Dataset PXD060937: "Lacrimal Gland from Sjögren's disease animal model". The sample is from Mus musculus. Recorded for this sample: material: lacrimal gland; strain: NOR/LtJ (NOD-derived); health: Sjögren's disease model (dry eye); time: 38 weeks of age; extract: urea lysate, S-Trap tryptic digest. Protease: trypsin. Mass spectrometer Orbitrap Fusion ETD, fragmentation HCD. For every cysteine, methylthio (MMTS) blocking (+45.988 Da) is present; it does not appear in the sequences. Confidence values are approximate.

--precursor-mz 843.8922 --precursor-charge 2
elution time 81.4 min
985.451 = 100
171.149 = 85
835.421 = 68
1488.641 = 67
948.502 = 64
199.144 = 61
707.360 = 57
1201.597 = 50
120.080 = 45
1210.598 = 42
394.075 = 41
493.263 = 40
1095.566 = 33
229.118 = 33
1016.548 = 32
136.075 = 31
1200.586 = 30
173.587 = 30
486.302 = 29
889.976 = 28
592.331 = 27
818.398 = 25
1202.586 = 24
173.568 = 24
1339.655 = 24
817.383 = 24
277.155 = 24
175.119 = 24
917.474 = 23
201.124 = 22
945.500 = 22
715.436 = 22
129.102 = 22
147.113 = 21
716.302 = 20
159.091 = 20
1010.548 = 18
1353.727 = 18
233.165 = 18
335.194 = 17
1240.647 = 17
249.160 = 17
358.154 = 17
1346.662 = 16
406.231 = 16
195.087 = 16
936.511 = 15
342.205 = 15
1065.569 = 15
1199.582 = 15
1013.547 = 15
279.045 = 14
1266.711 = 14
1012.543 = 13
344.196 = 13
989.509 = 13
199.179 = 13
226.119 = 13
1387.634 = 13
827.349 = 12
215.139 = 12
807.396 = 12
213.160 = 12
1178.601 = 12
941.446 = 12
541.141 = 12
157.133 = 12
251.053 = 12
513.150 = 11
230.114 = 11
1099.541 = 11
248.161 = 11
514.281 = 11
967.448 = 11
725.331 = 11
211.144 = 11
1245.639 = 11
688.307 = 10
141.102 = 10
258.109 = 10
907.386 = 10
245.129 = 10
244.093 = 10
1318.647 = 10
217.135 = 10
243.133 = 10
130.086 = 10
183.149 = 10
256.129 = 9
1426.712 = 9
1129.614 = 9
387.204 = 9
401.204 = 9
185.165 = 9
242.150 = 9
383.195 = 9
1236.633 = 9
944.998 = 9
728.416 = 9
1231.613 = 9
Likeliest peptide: VVCEDFLQDVSASTK
Confidence: very high
Chemical formula: C71H115N17O26S2; Calculated monoisotopic mass: 1685.7641 Da; Mass error: +3.4 ppm; Matched intensity: 36%; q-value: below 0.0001; Source protein: Poly [ADP-ribose] polymerase (Parp1, Q921K2); Species: Mus musculus; Measured neutral mass: 1685.770 Da
Matched peaks:
147.11	y1
248.16	y2
335.19	y3
406.23	y4
493.26	y5
592.33	y6
707.36	y7
835.42	y8
948.50	y9
1095.57	y10
1210.60	y11
1488.64	y13
199.14	b2
129.10	y1-18
130.09	y1-17
818.40	y8-17
171.15	a2
394.08	int CED
541.14	int CEDF
120.08	imm F
Likely also present: EVIFTIPYTGCGTIK/2 at m/z 844.42, with b2 229.12, b3 342.21, y7 725.33, y9 985.45, y11 1199.58